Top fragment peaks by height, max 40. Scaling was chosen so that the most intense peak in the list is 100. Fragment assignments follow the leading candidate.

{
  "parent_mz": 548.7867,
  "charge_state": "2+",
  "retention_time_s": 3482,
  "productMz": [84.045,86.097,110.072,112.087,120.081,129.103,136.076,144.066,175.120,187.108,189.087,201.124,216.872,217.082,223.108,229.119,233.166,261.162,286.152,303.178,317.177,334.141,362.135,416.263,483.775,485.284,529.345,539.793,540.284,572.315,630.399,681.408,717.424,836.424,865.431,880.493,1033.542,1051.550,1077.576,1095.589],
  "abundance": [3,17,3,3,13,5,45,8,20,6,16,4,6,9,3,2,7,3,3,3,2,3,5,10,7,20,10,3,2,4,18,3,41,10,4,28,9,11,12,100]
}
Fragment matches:
* 175.120 = y1 +R
* 303.178 = y2 +Q
* 416.263 = y3 +L
* 529.345 = y4 +L
* 630.399 = y5 +T
* 717.424 = y6 +S
* 880.493 = y7 +Y
* 217.082 = b2 +DT
* 286.152 = y2-NH3
* 362.135 = b3-H2O
* 189.087 = a2
* 84.045 = imm. Q-NH3
* 86.097 = imm. L/I
* 112.087 = imm. R-NH3
* 136.076 = imm. Y
Candidate peptides:
1. DTYSTLLQR (almost certain)
Mods: none
Chemical formula: C47H77N13O17
Mass error: +2.6 ppm
Cleavages seen: 7 of 8
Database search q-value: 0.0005
From protein: Protein FAM193A (FAM193A, P78312)
Location: 109-117
Neutral mass: 1095.559 Da
Order taken from the database: D1-T2

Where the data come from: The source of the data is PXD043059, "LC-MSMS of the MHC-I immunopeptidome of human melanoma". Taxonomy: Homo sapiens. Sample conditions: extract: MHC class I immunoprecipitated peptides. No protease was used to prepare these peptides. The spectra were recorded on orbitrap.